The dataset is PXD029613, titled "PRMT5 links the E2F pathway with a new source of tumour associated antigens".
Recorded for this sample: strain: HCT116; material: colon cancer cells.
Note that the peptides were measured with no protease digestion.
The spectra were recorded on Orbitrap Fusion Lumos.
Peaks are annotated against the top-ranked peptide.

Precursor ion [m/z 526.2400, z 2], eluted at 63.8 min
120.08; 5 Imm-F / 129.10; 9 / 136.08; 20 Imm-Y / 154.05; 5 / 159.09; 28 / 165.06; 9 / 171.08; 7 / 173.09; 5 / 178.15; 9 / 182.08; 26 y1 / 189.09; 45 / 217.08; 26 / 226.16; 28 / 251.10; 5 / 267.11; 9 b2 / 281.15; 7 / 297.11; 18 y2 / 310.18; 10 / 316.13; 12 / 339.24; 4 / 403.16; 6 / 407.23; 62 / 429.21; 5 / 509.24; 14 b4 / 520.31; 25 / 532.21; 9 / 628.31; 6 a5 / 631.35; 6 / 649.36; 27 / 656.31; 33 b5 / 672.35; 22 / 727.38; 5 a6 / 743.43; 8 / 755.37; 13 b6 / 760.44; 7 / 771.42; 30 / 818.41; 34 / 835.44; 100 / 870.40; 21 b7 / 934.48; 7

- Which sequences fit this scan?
  1) HELEFVDY: near certain
Apparently also in the isolation window: SEWELPKY (2+), giving b2 217.08, y2 310.18, b3 403.16, y3 407.23, y4 520.31, b4 532.21, y5 649.36, y6 835.44